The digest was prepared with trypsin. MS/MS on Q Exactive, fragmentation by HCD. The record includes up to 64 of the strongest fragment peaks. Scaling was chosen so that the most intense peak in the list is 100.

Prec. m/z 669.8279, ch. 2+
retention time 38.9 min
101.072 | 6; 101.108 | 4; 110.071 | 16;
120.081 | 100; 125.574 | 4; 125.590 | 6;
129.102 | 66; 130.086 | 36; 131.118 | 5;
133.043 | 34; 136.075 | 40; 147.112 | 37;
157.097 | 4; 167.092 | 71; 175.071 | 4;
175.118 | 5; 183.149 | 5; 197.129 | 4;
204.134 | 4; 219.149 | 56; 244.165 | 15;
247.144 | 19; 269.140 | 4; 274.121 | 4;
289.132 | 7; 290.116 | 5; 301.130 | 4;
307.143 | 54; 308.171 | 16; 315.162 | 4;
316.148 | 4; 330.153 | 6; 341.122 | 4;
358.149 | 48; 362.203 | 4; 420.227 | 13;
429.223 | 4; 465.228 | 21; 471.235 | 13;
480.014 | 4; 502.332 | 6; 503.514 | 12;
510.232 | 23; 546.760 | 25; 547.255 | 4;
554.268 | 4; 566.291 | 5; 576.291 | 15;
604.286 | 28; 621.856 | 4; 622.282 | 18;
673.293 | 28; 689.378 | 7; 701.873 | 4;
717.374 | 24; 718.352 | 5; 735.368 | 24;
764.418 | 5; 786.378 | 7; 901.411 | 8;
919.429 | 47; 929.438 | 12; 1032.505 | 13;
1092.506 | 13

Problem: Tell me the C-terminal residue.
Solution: K, lysine.

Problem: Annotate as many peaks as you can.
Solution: 147.112 is y1 | 307.143 is y2 | 420.227 is y3 | 622.282 is y5 | 735.368 is y6 | 465.228 is y7^2+ | 1092.506 is y8 | 546.760 is y8^2+ | 247.144 is b2 | 604.286 is b4 | 717.374 is b5 | 919.429 is b7 | 1032.505 is b8 | 129.102 is y1-H2O | 130.086 is y1-NH3 | 289.132 is y2-H2O | 290.116 is y2-NH3 | 901.411 is b7-H2O | 219.149 is a2 | 576.291 is a4 | 689.378 is a5 | 274.121 is int. LC(+57.02) | 308.171 is int. H(+57.02)L | 316.148 is int. LSD | 330.153 is int. YH(+57.02)-CO | 358.149 is int. YH(+57.02) | 471.235 is int. YH(+57.02)L | 510.232 is int. H(+57.02)LSD | 101.108 is immonium K | 110.071 is immonium H | 120.081 is immonium F | 133.043 is immonium C(cam) | 136.075 is immonium Y

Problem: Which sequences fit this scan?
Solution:
1) FVYH(+57.02)LSDLC(+57.02)K 90%

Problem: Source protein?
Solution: Immunoglobulin J chain (JCHAIN, P01591, Homo sapiens), residues 83 to 92.

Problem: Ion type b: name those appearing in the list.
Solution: b2, b4, b5, b7 and b8.

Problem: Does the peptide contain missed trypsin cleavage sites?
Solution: None.

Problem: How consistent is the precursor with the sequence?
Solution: m/z calculated: 669.8292. Resulting error: -1.9 ppm.